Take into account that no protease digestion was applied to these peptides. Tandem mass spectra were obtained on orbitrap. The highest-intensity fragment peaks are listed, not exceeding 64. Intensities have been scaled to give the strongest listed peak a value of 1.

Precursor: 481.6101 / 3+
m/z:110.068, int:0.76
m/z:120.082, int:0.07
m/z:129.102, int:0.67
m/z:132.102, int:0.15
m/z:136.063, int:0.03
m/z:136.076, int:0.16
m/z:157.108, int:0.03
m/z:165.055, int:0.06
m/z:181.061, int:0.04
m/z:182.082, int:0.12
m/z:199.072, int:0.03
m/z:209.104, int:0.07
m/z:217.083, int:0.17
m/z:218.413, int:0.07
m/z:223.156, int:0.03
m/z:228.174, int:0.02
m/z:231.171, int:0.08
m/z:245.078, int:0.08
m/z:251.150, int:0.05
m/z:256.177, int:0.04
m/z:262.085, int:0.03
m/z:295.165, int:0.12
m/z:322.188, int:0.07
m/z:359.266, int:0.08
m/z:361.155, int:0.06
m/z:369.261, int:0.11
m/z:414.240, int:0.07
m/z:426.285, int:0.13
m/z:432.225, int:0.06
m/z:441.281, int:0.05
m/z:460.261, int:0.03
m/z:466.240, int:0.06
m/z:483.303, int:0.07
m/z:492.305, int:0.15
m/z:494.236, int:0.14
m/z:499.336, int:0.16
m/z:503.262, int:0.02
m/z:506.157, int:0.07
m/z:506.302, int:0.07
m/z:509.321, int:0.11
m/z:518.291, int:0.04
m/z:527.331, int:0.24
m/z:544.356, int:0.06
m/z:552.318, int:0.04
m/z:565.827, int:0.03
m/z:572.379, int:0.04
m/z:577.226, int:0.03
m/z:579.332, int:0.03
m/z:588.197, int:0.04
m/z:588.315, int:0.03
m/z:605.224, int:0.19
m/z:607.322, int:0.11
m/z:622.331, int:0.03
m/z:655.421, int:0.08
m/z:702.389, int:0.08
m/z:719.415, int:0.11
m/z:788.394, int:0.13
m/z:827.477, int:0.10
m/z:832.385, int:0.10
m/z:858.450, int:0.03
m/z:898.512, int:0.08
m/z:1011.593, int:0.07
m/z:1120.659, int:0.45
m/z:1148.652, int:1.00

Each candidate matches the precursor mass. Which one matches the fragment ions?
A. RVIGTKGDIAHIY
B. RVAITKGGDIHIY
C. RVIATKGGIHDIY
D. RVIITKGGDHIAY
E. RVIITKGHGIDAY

Chosen: A (RVIGTKGDIAHIY).

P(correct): 99%
Ions assigned: imm. Y at 136.076 | y1 at 182.082 | b2 at 256.177 | y2 at 295.165 | IAH internal at 322.188 | b3 at 369.261 | b8^2 at 414.240 | b4 at 426.285 | y3 at 432.225 | a5 at 499.336 | y4 at 503.262 | b10^2 at 506.302 | b5-18 at 509.321 | b5 at 527.331 | b11-18^2 at 565.827 | b6 at 655.421 | y7 at 788.394 | b8 at 827.477 | b10 at 1011.593 | a11 at 1120.659 | b11 at 1148.652
Likely co-fragmented peptide: DEM[+15.9949]NVKVL [z=2] - y1 at 132.102 | y2 at 231.171 | b2 at 245.078 | y3 at 359.266 | b4 at 506.157 | y5 at 572.379 | b5 at 605.224 | y6 at 719.415 | b7 at 832.385